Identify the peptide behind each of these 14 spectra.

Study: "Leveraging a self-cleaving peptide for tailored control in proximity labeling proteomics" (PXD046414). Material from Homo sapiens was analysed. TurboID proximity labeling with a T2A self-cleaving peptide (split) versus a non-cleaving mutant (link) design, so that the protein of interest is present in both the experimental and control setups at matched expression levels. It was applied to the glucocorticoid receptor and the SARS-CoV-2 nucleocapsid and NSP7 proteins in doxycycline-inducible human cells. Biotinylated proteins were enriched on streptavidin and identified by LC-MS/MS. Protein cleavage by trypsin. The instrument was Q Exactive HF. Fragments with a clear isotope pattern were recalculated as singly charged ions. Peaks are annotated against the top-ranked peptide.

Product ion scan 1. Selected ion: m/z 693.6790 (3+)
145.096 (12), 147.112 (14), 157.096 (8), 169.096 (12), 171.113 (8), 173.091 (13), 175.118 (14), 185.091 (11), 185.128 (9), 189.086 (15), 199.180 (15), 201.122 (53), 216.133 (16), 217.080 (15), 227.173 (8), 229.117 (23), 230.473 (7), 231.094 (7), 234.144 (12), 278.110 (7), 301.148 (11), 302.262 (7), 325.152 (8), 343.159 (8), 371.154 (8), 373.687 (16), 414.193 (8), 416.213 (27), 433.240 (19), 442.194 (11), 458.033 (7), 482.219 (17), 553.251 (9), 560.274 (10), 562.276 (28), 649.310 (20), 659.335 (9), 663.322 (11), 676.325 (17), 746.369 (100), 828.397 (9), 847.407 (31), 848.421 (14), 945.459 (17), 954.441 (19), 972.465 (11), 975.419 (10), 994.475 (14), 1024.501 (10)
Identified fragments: y1 147.112, y2 234.144, y5 433.240, y6 562.276, y7 649.310, y8 746.369, y8(2+) 373.687, y9 847.407, y10 994.475, b2 217.080, b10 972.465, y2-18 216.133, y5-17 416.213, b4-18 414.193, b10-18 954.441, a2 189.086, internal-PS-28 157.096, internal-PS 185.091, internal-SL 201.122, internal-PGTS 343.159, internal-PSEG 371.154, internal-PSEGA 442.194
Proposed peptide: DTSKPTPGTSLFTPSEGAASK
Estimated probability: 99%
Other possibilities: none
Monoisotopic mass: 2078.0168 Da; Intensity explained: 61%; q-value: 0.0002; Protein's organism: Homo sapiens; Neutral mass: 2078.015 Da

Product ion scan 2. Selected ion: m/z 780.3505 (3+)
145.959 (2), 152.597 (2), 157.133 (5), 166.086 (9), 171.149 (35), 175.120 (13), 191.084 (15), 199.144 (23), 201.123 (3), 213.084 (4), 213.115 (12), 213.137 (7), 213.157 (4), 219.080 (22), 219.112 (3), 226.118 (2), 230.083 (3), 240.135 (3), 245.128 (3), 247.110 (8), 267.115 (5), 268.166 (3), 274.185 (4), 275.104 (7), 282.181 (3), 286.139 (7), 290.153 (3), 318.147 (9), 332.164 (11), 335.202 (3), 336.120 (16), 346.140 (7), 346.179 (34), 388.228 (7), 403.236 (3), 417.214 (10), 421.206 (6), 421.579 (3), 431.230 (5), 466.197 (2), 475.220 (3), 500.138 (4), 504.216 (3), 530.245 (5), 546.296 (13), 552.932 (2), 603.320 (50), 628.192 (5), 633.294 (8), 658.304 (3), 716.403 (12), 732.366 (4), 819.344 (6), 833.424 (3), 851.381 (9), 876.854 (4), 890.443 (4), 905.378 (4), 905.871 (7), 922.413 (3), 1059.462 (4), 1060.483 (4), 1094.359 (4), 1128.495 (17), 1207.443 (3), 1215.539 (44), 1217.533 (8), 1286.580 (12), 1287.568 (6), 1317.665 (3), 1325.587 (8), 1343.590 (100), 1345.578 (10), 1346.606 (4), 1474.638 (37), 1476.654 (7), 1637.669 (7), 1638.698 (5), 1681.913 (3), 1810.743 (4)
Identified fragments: y1 175.120, y2 274.185, y3 403.236, b2 245.128, b3 346.179, b4 475.220, b5 603.320, y11-64 1286.580, b11-17 1215.539
Proposed peptide: LMTEKADAEENLEDAM[Oxidation]EEVR
Estimated probability: 90%
Other possibilities: none
Monoisotopic mass: 2338.0305 Da; Intensity explained: 21%; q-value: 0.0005; Protein's organism: Homo sapiens; Neutral mass: 2338.030 Da

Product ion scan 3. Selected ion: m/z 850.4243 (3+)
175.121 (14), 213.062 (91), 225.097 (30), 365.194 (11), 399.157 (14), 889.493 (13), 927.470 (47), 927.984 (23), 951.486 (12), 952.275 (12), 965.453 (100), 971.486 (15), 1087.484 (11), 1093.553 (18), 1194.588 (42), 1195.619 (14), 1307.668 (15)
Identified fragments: y1 175.121, y9 965.453, y10 1093.553, y11 1194.588, y12 1307.668, y18(2+) 927.470, b2 225.097, b4 399.157
Proposed peptide: HSSSPLSPGGPTHLTKPTTTSSSER
Estimated probability: 90%
Other possibilities: none
Monoisotopic mass: 2548.2518 Da; Intensity explained: 58%; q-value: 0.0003; Protein's organism: Homo sapiens; Neutral mass: 2548.251 Da

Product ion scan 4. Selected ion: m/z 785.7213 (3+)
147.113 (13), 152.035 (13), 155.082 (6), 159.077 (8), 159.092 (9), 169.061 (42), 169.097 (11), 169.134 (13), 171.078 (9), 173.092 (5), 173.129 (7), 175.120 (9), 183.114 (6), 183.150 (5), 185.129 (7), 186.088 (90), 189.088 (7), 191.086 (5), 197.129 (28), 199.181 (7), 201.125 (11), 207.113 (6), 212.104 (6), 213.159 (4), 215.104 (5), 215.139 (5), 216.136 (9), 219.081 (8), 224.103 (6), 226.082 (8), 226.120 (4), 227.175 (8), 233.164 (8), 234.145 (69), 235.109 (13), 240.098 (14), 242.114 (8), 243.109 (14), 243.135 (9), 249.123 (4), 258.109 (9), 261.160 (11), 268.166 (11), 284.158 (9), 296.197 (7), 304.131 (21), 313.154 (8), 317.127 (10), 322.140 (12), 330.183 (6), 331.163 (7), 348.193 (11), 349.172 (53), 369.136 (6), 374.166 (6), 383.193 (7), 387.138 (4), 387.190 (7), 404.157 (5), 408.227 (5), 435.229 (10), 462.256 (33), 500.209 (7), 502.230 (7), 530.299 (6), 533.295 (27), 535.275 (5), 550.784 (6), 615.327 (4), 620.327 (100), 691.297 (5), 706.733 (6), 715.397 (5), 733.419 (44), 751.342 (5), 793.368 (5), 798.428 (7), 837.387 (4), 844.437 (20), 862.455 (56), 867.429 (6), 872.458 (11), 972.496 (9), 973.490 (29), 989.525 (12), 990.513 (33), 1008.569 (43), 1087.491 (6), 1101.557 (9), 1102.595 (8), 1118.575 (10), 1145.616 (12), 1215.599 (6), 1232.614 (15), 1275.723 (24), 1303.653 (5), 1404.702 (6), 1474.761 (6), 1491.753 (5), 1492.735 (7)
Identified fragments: y1 147.113, y2 234.145, y3 349.172, y4 462.256, y5 533.295, y6 620.327, y8 862.455, y9 990.513, y10 1118.575, y11 1232.614, y12 1303.653, y13 1404.702, b2 186.088, b3 317.127, b4 404.157, b7 751.342, y2-18 216.136, y3-18 331.163, y7-18 715.397, y8-18 844.437, y9-18 972.496, y9-17 973.490, y10-18(2+) 550.784, y11-17 1215.599, b2-17 169.061, b4-17 387.138, internal-TA-18 155.082, internal-SA 159.077, internal-ST-18 171.078, internal-TA 173.092, internal-LS-28 173.129, internal-LS-18 183.114, internal-AL 185.129, internal-ST 189.088, internal-MS-28 191.086, internal-LL-28 199.181, internal-LS 201.125, internal-SF-28 207.113, internal-EI-28 215.139, internal-MS 219.081, internal-LL 227.175, internal-FL-28 233.164, internal-SF 235.109, internal-QE-18 240.098, internal-NQ 243.109, internal-EI 243.135, internal-QE 258.109, internal-FL 261.160, internal-SSF-18 304.131, internal-SSF 322.140, internal-SFL-18 330.183, internal-SFL 348.193, internal-STAN 374.166, internal-SALD 387.190, internal-SSFL 435.229, internal-NQQE 500.209
Proposed peptide: GQMSSFLLSTANQQEISALDSK
Estimated probability: 99%
Other possibilities: none
Monoisotopic mass: 2354.1424 Da; Intensity explained: 68%; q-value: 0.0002; Protein's organism: Homo sapiens; Neutral mass: 2354.142 Da

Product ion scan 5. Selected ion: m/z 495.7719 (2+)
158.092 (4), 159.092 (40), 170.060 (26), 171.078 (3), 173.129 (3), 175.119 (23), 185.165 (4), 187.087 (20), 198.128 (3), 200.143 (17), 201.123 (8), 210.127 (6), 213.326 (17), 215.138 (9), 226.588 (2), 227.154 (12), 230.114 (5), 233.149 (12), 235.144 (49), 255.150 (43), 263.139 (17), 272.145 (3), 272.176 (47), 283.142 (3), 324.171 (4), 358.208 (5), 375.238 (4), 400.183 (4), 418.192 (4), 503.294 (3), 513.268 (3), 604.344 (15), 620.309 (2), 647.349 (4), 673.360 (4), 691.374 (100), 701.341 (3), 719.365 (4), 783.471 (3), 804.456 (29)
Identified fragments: y1 175.119, y3 375.238, y4 503.294, y5 604.344, y6 691.374, y7 804.456, y1-17 158.092, y3-17 358.208, y6-18 673.360, a2 272.176, internal-IS-28 173.129, internal-IS 201.123, internal-TQ 230.114, internal-STQT 418.192, immonium W 159.092
Proposed peptide: WISTQTVR
Estimated probability: 99%
Other possibilities: none
Monoisotopic mass: 989.5294 Da; Intensity explained: 52%; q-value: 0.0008; Protein's organism: Homo sapiens; Neutral mass: 989.529 Da

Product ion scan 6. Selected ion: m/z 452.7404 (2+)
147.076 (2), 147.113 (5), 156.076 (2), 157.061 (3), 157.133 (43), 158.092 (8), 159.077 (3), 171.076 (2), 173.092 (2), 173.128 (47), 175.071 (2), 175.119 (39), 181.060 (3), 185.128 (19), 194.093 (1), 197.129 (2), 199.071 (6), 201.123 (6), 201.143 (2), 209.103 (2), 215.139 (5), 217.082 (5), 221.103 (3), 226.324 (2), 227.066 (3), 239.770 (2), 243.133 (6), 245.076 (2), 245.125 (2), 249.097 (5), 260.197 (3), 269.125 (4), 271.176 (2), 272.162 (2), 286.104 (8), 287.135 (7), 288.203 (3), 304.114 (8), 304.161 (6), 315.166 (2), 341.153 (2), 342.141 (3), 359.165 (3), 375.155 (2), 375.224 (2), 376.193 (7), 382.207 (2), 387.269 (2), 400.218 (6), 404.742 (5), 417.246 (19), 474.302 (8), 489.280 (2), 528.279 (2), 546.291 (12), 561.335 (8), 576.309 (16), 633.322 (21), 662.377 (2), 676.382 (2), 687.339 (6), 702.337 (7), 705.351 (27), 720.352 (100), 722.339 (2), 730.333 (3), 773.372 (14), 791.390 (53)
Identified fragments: y1 175.119, y2 304.161, y3 417.246, y4 546.291, y5 633.322, y6 720.352, y7 791.390, b2 185.128, b3 272.162, y1-17 158.092, y2-17 287.135, y3-17 400.218, y4-18 528.279, y6-18 702.337, y7-18 773.372, a2 157.133, internal-SS-28 147.076, internal-SS-18 157.061, internal-AS 159.077, internal-SS 175.071, internal-SE-18 199.071, internal-EL-28 215.139, internal-SE 217.082, internal-EL 243.133, internal-SSE-18 286.104, internal-SSE 304.114
Proposed peptide: LASSELER
Estimated probability: 99%
Other possibilities: none
Monoisotopic mass: 903.4662 Da; Intensity explained: 66%; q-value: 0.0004; Protein's organism: Homo sapiens; Neutral mass: 903.466 Da

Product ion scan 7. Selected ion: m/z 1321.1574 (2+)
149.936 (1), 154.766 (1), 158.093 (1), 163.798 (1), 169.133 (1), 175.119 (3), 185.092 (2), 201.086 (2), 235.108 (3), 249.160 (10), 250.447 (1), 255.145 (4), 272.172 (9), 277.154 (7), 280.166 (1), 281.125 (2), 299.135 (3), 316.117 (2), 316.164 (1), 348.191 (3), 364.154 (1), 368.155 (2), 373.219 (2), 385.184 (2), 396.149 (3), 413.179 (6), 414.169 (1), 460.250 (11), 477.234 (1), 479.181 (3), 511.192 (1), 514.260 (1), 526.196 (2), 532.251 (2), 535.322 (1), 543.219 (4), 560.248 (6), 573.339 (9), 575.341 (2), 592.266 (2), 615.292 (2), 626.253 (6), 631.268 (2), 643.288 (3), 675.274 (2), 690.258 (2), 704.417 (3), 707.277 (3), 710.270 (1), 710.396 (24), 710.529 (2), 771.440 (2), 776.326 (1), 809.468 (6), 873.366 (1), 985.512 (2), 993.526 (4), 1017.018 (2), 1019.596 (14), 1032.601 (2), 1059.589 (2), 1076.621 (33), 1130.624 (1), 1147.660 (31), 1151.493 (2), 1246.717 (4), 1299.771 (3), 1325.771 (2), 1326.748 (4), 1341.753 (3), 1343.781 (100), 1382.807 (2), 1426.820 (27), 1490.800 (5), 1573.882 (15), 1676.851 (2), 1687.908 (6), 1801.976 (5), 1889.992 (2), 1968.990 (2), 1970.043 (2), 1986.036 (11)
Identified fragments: y1 175.119, y2 272.172, y3 373.219, y4 460.250, y5 573.339, y6 710.396, y7 809.468, y9 1019.596, y10 1076.621, y11 1147.660, y12 1246.717, y13 1343.781, y14 1490.800, b2 277.154, b3 348.191, b4 477.234, b5 592.266, b10 1151.493, y1-17 158.093, y2-17 255.145, y10-17 1059.589, y11-17 1130.624, y13-18 1325.771, y13-17 1326.748, y14-64 1426.820, y15-64 1573.882, y17-64 1801.976, y19-17(2+) 1017.018, b8-17 873.366, a2 249.160, internal-PS 185.092, internal-AE 201.086, internal-YA 235.108, internal-PSN-18 281.125, internal-PSN 299.135, internal-PSNN 413.179, internal-YAED 479.181, internal-PVAGPL 535.322, internal-PSNNF 560.248, internal-PSNNFM[Oxidation] 707.277
Proposed peptide: IYAEDPSNNFM[Oxidation]PVAGPLVHLSTPR
Estimated probability: 99%
Other possibilities: none
Monoisotopic mass: 2640.3006 Da; Intensity explained: 79%; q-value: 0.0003; Protein's organism: Homo sapiens; Neutral mass: 2640.300 Da

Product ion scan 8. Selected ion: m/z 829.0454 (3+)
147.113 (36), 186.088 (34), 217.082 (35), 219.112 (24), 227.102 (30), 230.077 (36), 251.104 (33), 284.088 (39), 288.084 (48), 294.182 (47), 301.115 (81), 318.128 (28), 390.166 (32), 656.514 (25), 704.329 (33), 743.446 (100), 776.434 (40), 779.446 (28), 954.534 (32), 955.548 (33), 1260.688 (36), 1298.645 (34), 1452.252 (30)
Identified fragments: y1 147.113, y2 294.182, y7 743.446, b2 186.088, b3 301.115, b3-17 284.088, internal-PE 227.102, internal-ND 230.077, internal-DGD 288.084, internal-PEY 390.166
Proposed peptide: ANDYMDGDVEDPEYKPAPAIFK
Estimated probability: 90%
Other possibilities: none
Monoisotopic mass: 2484.1155 Da; Intensity explained: 54%; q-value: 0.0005; Protein's organism: Homo sapiens; Neutral mass: 2484.114 Da

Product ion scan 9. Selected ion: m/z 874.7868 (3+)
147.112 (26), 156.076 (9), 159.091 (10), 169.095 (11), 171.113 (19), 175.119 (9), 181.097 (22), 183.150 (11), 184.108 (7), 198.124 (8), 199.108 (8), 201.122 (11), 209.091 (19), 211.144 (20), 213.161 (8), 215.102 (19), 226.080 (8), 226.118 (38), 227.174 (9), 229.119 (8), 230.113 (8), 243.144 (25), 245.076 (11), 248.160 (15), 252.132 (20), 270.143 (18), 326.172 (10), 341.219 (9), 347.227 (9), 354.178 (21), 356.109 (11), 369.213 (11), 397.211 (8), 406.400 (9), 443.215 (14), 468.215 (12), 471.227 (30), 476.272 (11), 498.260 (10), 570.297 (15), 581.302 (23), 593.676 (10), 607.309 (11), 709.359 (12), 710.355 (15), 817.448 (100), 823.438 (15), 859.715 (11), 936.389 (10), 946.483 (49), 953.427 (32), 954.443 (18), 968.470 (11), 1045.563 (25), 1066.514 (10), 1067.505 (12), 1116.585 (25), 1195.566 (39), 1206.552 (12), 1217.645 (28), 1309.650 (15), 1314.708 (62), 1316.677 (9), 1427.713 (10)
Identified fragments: y1 147.112, y2 248.160, y3 347.227, y4 476.272, y5 607.309, y7 817.448, y8 946.483, y9 1045.563, y10 1116.585, y11 1217.645, y12 1314.708, b2 243.144, b6 710.355, b7 823.438, b10 1195.566, b2-17 226.118, internal-AV 171.113, internal-PT-18 181.097, internal-LP-28 183.150, internal-PT 199.108, internal-VT 201.122, internal-LP 211.144, internal-DL 229.119, internal-ED 245.076, internal-PTA-18 252.132, internal-PTA 270.143, internal-DLP 326.172, internal-PQQ 354.178, internal-PTAV 369.213, internal-PQQN 468.215, internal-EPLM 471.227, internal-PLMEV 570.297, internal-PQQNL 581.302, internal-PQQNLQ 709.359
Proposed peptide: NKPQQNLQEDLPTAVEPLMEVTK
Estimated probability: 99%
Other possibilities: none
Monoisotopic mass: 2621.3371 Da; Intensity explained: 69%; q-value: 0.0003; Protein's organism: Homo sapiens; Neutral mass: 2621.339 Da

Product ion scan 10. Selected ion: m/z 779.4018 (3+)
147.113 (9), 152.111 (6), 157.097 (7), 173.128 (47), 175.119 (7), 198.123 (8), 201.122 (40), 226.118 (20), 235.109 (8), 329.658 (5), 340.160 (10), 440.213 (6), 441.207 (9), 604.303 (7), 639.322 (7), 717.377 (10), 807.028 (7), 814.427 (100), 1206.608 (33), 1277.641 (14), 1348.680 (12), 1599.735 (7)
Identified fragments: y1 147.113, y7 717.377, y8 814.427, y12 1206.608, y13 1277.641, y13(2+) 639.322, y14 1348.680, b2 201.122, a2 173.128, internal-GV 157.097, internal-PQ-28 198.123, internal-PQ 226.118, internal-FS 235.109, internal-PQN 340.160, internal-PPTSG 440.213, internal-PQNT 441.207
Proposed peptide: SLFSPQNTLAAPTGHPPTSGVEK
Estimated probability: 90%
Other possibilities: none
Monoisotopic mass: 2335.1808 Da; Intensity explained: 90%; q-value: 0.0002; Protein's organism: Homo sapiens; Neutral mass: 2335.184 Da

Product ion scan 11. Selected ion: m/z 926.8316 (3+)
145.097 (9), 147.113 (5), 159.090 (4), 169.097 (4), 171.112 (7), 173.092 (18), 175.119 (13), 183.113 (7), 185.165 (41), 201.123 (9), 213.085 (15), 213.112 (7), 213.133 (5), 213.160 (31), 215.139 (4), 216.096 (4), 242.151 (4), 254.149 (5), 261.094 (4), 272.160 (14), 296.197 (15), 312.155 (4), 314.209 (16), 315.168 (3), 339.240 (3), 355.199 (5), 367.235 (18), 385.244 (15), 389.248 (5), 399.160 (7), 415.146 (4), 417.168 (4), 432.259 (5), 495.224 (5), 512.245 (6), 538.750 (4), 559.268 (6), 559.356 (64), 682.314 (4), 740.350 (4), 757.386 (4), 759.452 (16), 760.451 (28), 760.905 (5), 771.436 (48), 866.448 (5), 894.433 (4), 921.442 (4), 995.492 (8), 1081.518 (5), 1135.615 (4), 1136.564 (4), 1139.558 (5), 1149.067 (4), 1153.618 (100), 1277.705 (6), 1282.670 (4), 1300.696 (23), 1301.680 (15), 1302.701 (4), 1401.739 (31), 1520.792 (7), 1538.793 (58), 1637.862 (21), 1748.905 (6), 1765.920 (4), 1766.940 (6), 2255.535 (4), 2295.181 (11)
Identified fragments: y1 175.119, y3 389.248, y5 559.356, y7 771.436, y11 1153.618, y12 1300.696, y13 1401.739, y14 1538.793, y15 1637.862, y16 1765.920, y21 2295.181, b2 213.160, b3 314.209, b4 385.244, y11-18 1135.615, y12-18 1282.670, y14-18 1520.792, y16-17 1748.905, b3-18 296.197, b4-18 367.235, a2 185.165, internal-TA-28 145.097, internal-AV 171.112, internal-TA 173.092, internal-VT-18 183.113, internal-VT 201.123, internal-PD 213.085, internal-TI 215.139, internal-NT 216.096, internal-IQ 242.151, internal-GVP 254.149, internal-VTA 272.160, internal-VPD 312.155
Proposed peptide: LVTAVSNNTIQVHTFPEGVPDGILTR
Estimated probability: 99%
Other possibilities: none
Monoisotopic mass: 2777.4712 Da; Intensity explained: 74%; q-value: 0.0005; Protein's organism: Homo sapiens; Neutral mass: 2777.473 Da

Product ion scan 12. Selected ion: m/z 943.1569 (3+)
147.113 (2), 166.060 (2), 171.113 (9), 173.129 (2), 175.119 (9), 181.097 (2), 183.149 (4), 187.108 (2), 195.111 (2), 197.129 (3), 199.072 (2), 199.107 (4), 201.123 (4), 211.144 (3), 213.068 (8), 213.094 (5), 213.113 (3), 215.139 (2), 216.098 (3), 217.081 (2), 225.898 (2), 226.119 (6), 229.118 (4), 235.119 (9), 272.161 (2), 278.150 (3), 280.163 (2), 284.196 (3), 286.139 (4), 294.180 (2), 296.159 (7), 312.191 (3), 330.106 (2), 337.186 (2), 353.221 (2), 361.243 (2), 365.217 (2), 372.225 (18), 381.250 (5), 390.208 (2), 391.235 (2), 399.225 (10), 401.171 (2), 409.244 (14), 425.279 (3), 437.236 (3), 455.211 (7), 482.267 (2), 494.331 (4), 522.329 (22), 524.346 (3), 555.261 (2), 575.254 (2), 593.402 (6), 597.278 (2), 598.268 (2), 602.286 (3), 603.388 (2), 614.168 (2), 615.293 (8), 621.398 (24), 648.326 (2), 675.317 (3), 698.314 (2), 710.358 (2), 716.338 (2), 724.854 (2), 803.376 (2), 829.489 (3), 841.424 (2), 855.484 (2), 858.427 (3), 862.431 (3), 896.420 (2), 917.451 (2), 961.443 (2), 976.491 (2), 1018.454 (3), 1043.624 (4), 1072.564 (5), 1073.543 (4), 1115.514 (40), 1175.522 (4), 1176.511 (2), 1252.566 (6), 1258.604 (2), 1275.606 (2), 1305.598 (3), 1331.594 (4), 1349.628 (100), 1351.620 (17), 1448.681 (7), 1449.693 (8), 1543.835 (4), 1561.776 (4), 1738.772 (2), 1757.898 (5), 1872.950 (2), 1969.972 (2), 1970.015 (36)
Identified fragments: y1 175.119, y5 615.293, y6 716.338, y7 803.376, y9 961.443, y10 1018.454, y11 1115.514, y12 1252.566, y13 1349.628, y13(2+) 675.317, y14 1448.681, y14(2+) 724.854, y15 1561.776, y18 1872.950, y19 1970.015, b2 171.113, b3 284.196, b4 399.225, b8 858.427, y5-18 597.278, y5-17 598.268, y13-18 1331.594, y17-18 1757.898, y19-18(2+) 976.491, b7-17 710.358, b8-17 841.424, internal-PT-18 181.097, internal-PP 195.111, internal-VP 197.129, internal-PT 199.107, internal-ID-28 201.123, internal-LT 215.139, internal-TN 216.098, internal-ID 229.118, internal-PH 235.119, internal-PPT-18 278.150, internal-STP 286.139, internal-PTI-18 294.180, internal-PPT 296.159, internal-PTI 312.191, internal-PPTI 409.244, internal-PTIL 425.279, internal-PPTIL 522.329, internal-PTILV 524.346, internal-PPTILV 621.398, y14+i 1449.693
Proposed peptide: GIIDLTNMPPTILVPHPGGTSTPPMDR
Estimated probability: 99%
Other possibilities: none
Monoisotopic mass: 2826.4408 Da; Intensity explained: 68%; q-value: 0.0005; Protein's organism: Homo sapiens; Neutral mass: 2826.449 Da

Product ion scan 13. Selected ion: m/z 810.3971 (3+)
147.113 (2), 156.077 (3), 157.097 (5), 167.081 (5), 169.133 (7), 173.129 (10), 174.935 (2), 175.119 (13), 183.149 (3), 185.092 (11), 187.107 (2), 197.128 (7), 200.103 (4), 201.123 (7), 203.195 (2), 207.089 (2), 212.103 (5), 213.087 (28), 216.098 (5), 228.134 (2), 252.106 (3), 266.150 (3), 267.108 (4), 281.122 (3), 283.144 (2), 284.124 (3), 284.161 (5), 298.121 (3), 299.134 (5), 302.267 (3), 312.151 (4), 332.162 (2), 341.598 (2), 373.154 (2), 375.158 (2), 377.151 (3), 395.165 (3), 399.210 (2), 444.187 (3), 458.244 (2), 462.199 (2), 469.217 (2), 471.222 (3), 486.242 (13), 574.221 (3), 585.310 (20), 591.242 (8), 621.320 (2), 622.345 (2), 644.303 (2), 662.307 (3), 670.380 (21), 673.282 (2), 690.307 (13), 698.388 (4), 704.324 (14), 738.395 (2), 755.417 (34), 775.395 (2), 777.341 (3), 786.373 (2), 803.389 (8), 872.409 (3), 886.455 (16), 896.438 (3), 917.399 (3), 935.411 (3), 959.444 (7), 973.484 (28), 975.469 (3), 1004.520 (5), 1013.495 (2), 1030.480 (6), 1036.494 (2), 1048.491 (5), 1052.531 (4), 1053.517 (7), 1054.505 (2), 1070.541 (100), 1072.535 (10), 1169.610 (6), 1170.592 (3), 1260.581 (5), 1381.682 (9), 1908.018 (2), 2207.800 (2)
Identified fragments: y1 175.119, y3 399.210, y4 486.242, y5 585.310, y6 698.388, y7 755.417, y8 886.455, y9 973.484, y10 1070.541, y11 1169.610, y13 1381.682, b6 704.324, b7 803.389, b10 1048.491, b12 1260.581, y4-17 469.217, y7-17 738.395, y10-18 1052.531, y10-17 1053.517, b7-17 786.373, b8-18 872.409, b9-18 959.444, b10-18 1030.480, a2 183.149, a7 775.395, internal-PS-28 157.097, internal-PS-18 167.081, internal-VP-28 169.133, internal-PS 185.092, internal-VS 187.107, internal-VP 197.128, internal-PN 212.103, internal-PD 213.087, internal-VPS-18 266.150, internal-PNS-18 281.122, internal-APD 284.124, internal-VPS 284.161, internal-PNS 299.134, internal-PSMG 373.154, internal-PNSY 462.199, internal-PNSYE 591.242, internal-PNSYEV 690.307
Proposed peptide: IPNSYEVSSAPDVPSMGLVSSHR
Estimated probability: 98%
Other possibilities: none
Monoisotopic mass: 2428.1693 Da; Intensity explained: 74%; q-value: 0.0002; Protein's organism: Homo sapiens; Neutral mass: 2428.169 Da

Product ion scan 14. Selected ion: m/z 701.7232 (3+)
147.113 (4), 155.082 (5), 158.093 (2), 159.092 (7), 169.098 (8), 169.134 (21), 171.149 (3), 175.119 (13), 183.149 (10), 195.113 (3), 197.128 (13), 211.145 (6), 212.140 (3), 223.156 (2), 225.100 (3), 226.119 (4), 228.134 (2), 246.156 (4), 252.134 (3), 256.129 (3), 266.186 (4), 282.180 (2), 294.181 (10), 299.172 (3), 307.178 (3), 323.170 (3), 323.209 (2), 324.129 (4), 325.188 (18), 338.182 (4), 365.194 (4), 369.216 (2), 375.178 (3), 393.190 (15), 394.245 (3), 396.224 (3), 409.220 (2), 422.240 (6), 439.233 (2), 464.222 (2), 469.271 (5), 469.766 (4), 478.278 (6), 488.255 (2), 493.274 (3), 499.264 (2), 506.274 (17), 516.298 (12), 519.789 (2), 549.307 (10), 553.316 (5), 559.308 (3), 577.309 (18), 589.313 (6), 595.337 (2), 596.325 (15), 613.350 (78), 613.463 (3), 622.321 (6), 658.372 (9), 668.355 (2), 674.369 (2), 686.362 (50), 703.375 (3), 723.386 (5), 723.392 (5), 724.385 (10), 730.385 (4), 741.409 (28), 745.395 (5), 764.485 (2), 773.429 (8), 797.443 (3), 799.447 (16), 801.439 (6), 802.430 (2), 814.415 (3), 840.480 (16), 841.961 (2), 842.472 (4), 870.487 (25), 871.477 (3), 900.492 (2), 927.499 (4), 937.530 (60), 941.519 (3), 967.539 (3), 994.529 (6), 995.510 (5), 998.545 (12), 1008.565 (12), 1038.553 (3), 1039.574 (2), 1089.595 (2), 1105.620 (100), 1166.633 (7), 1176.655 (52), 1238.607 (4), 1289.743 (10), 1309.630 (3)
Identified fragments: y1 175.119, y4 516.298, y5 613.350, y5(2+) 307.178, y6 741.409, y7 840.480, y8 937.530, y8(2+) 469.271, y9 1008.565, y10 1105.620, y10(2+) 553.316, y11 1176.655, y12 1289.743, b3 226.119, b4 323.170, b5 422.240, b9 814.415, b10 927.499, b11 998.545, b13 1166.633, y1-17 158.093, y4-17 499.264, y5-17 596.325, y6-17 724.385, a5 394.245, internal-GP 155.082, internal-PA 169.098, internal-PV-28 169.134, internal-PP 195.113, internal-PV 197.128, internal-SH 225.100, internal-VQ 228.134, internal-GPP 252.134, internal-PAS 256.129, internal-IAP 282.180, internal-PPV 294.181, internal-PVQ 325.188, internal-SHI 338.182, internal-PASH 393.190, internal-APVQ 396.224, internal-ASHI 409.220, internal-PAPVQ 493.274, internal-PASHI 506.274, internal-PPVPAS 549.307, internal-PASHIA 577.309, internal-PVPASH 589.313
Proposed peptide: AGPPVPASHIAPAPVQPPMIR
Estimated probability: 99%
Other possibilities: none
Monoisotopic mass: 2102.1459 Da; Intensity explained: 69%; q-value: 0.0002; Protein's organism: Homo sapiens; Neutral mass: 2102.148 Da